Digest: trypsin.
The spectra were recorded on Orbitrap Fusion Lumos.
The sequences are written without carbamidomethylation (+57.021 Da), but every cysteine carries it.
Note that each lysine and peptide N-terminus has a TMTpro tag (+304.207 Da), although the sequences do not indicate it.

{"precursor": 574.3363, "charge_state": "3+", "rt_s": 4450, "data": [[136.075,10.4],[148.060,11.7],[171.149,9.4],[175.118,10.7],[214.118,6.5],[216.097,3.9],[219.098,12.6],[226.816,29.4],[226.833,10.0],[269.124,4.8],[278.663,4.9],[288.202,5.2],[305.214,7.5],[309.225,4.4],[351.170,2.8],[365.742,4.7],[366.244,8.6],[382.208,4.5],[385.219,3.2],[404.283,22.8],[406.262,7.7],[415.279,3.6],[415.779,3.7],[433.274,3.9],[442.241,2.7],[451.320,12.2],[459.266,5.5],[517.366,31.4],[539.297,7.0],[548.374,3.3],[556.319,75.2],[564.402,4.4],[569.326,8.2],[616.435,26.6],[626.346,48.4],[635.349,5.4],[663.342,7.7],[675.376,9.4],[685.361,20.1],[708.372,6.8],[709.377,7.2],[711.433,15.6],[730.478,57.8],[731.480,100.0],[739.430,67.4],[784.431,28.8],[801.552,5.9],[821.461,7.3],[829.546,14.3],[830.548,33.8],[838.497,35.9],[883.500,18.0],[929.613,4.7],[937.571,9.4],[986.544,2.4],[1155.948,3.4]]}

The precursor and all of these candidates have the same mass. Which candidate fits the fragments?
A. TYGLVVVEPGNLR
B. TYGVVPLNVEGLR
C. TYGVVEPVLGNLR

TYGLVVVEPGNLR, choice A. b and y ions with a match: 14 for A, 5 for B and 6 for C.

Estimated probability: 99%
Ion assignments:
imm. Y	136.075
y1	175.118
PGN internal	269.124
y5 2+	278.663
y2	288.202
tag ion	305.214
PGNL internal	382.208
y3-NH3	385.219
b1	406.262
y4-NH3	442.241
y4	459.266
y5-NH3	539.297
y5	556.319
b2	569.326
b3	626.346
y6	685.361
a4	711.433
b4	739.430
y7	784.431
b5	838.497
y8	883.500
b6	937.571